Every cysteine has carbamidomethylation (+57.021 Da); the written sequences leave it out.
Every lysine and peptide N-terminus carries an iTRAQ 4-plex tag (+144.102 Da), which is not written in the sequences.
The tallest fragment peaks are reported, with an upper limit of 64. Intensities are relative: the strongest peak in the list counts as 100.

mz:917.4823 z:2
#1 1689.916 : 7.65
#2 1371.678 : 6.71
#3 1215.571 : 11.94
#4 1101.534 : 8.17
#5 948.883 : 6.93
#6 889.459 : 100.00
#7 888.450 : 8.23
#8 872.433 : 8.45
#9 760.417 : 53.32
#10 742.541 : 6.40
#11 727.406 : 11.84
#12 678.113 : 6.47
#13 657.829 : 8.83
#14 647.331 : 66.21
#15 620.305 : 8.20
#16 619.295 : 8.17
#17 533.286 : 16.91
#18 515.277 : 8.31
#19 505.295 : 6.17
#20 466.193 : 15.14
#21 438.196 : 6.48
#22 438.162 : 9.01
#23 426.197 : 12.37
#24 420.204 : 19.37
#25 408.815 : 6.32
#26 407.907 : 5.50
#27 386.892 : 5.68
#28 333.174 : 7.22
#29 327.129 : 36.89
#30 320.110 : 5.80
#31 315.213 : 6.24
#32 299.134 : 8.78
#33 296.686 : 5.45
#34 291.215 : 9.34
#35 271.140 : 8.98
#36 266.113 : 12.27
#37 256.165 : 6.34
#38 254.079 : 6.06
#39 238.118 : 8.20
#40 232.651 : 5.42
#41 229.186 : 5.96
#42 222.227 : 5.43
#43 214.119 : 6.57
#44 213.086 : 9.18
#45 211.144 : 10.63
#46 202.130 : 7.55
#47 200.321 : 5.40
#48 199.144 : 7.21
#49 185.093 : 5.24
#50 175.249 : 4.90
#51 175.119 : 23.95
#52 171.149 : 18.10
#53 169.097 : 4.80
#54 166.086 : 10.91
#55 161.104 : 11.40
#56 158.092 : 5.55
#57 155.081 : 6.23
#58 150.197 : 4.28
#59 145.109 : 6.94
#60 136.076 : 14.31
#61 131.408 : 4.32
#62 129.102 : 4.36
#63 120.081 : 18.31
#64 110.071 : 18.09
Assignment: GMSLNLEPDNVGVVVF
Confidence in the match: almost certain
Modified residues: only the fixed ones
Error: +2.0 ppm
Intensity explained: 60%
Backbone bonds with an ion: 11 of 15
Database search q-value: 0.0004
Taxon: Mus musculus
Neutral mass: 1832.950 Da
Order taken from the database: P8-D9, V11-G12
Peaks accounted for: immonium F at 120.081 | cleaved tag at 145.109 | y1 at 166.086 | VV-CO internal at 171.149 | PD-CO internal at 185.093 | VV internal at 199.144 | b1 at 202.130 | PD internal at 213.086 | NV internal at 214.119 | VGV internal at 256.165 | NVG internal at 271.140 | PDN internal at 327.129 | b2 at 333.174 | b3 at 420.204 | PDNV internal at 426.197 | a4 at 505.295 | b4-H2O at 515.277 | b4 at 533.286 | b5 at 647.331 | b6 at 760.417 | b7-NH3 at 872.433 | b7 at 889.459 | b9 at 1101.534 | b10 at 1215.571 | b12 at 1371.678

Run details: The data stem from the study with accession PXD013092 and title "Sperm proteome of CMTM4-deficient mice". Sample from Mus musculus. Recorded for this sample: material: sperm; itraq mix: Cmtm4 knockout and wild type. Digested with trypsin. Source instrument: Q Exactive.